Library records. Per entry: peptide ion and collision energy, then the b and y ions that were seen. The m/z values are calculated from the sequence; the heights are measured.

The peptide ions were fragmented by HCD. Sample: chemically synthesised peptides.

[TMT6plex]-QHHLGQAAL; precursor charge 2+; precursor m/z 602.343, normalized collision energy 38
mz 132.102 intensity 4 (y1)
mz 203.139 intensity 5 (y2)
mz 358.229 intensity 20 (b1)
mz 373.219 intensity 36 (b4++)
mz 401.730 intensity 48 (b5++)
mz 402.235 intensity 23 (y4)
mz 465.759 intensity 100 (b6++)
mz 495.288 intensity 76 (b2)
mz 501.278 intensity 52 (b7++)
mz 536.796 intensity 9 (b8++)
mz 632.347 intensity 43 (b3)
mz 709.399 intensity 3 (y7)
mz 745.431 intensity 11 (b4)
mz 802.452 intensity 8 (b5)
mz 930.511 intensity 2 (b6)

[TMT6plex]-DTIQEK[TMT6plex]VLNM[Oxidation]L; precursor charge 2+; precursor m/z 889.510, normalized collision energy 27
mz 279.137 intensity 8 (y2)
mz 345.197 intensity 25 (b1)
mz 393.180 intensity 20 (y3)
mz 446.245 intensity 12 (b2)
mz 506.264 intensity 10 (y4)
mz 559.329 intensity 18 (b3)
mz 587.348 intensity 16 (b6++)
mz 636.882 intensity 56 (b7++)
mz 687.387 intensity 15 (b4)
mz 693.424 intensity 100 (b8++)
mz 750.445 intensity 77 (b9++)
mz 816.430 intensity 25 (b5)
mz 823.963 intensity 83 (b10++)
mz 962.591 intensity 14 (y6)
mz 1272.756 intensity 10 (b7)
mz 1385.840 intensity 17 (b8)
mz 1433.823 intensity 10 (y10)

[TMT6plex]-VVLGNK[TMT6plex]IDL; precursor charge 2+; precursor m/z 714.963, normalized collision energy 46
mz 329.239 intensity 100 (b1)
mz 428.307 intensity 71 (b2)
mz 535.360 intensity 4 (b6++)
mz 541.391 intensity 29 (b3)
mz 591.902 intensity 3 (b7++)
mz 598.413 intensity 15 (b4)
mz 649.416 intensity 4 (b8++)
mz 712.456 intensity 15 (b5)
mz 717.471 intensity 6 (y4)
mz 831.514 intensity 6 (y5)
mz 888.535 intensity 14 (y6)
mz 1001.619 intensity 9 (y7)
mz 1100.688 intensity 4 (y8)

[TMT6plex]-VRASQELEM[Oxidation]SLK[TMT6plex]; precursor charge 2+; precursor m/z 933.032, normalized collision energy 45
mz 329.239 intensity 33 (b1)
mz 376.276 intensity 100 (y1)
mz 450.759 intensity 14 (b6++)
mz 485.340 intensity 32 (b2)
mz 489.360 intensity 56 (y2)
mz 576.392 intensity 34 (y3)
mz 643.409 intensity 19 (b4)
mz 771.467 intensity 17 (b5)
mz 900.510 intensity 43 (b6)
mz 1013.594 intensity 14 (b7)
mz 1142.637 intensity 21 (b8)

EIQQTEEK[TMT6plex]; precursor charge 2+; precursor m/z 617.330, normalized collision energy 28
mz 243.134 intensity 5 (b2)
mz 368.208 intensity 7 (y4++)
mz 371.193 intensity 14 (b3)
mz 376.276 intensity 83 (y1)
mz 505.318 intensity 69 (y2)
mz 634.361 intensity 81 (y3)
mz 735.409 intensity 100 (y4)
mz 863.467 intensity 52 (y5)
mz 991.526 intensity 12 (y6)

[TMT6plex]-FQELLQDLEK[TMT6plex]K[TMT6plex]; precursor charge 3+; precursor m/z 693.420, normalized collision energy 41
mz 367.270 intensity 26 (y2++)
mz 376.276 intensity 58 (y1)
mz 377.239 intensity 56 (b1)
mz 431.792 intensity 9 (y3++)
mz 488.334 intensity 99 (y4++)
mz 505.297 intensity 44 (b2)
mz 545.847 intensity 13 (y5++)
mz 609.877 intensity 10 (y6++)
mz 634.340 intensity 100 (b3)
mz 666.419 intensity 16 (y7++)
mz 722.961 intensity 16 (y8++)
mz 733.534 intensity 19 (y2)
mz 747.424 intensity 61 (b4)
mz 787.482 intensity 14 (y9++)
mz 851.511 intensity 13 (y10++)
mz 851.993 intensity 16 (b10++)
mz 860.508 intensity 35 (b5)
mz 862.576 intensity 18 (y3)
mz 975.660 intensity 17 (y4)
mz 988.567 intensity 16 (b6)
mz 1090.687 intensity 19 (y5)
mz 1103.593 intensity 54 (b7)
mz 1216.677 intensity 9 (b8)
mz 1218.746 intensity 17 (y6)
mz 1331.830 intensity 13 (y7)
mz 1345.720 intensity 12 (b9)
mz 1444.914 intensity 5 (y8)

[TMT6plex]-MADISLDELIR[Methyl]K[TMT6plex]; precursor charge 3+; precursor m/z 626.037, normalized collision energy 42
mz 273.700 intensity 2 (y2++)
mz 361.211 intensity 33 (b1)
mz 376.276 intensity 93 (y1)
mz 386.784 intensity 20 (y4++)
mz 432.248 intensity 15 (b2)
mz 451.305 intensity 65 (y5++)
mz 546.393 intensity 3 (y2)
mz 547.275 intensity 100 (b3)
mz 565.361 intensity 2 (y7++)
mz 608.877 intensity 5 (y8++)
mz 660.359 intensity 32 (b4)
mz 665.419 intensity 20 (y9++)
mz 722.932 intensity 3 (y10++)
mz 747.391 intensity 33 (b5)
mz 758.451 intensity 12 (y11++)
mz 772.561 intensity 3 (y4)
mz 860.475 intensity 48 (b6)
mz 901.603 intensity 6 (y5)
mz 975.502 intensity 31 (b7)
mz 1016.630 intensity 4 (y6)
mz 1104.544 intensity 19 (b8)
mz 1129.714 intensity 3 (y7)
mz 1216.746 intensity 8 (y8)

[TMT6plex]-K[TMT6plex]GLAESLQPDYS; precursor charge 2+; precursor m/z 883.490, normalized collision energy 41
mz 269.113 intensity 18 (y2)
mz 384.140 intensity 3 (y3)
mz 481.193 intensity 12 (y4)
mz 522.826 intensity 100 (b6++)
mz 579.368 intensity 18 (b7++)
mz 587.428 intensity 27 (b1)
mz 643.398 intensity 17 (b8++)
mz 644.450 intensity 13 (b2)
mz 757.534 intensity 16 (b3)
mz 828.571 intensity 15 (b4)
mz 957.613 intensity 25 (b5)
mz 1044.645 intensity 25 (b6)
mz 1157.729 intensity 9 (b7)
mz 1285.788 intensity 4 (b8)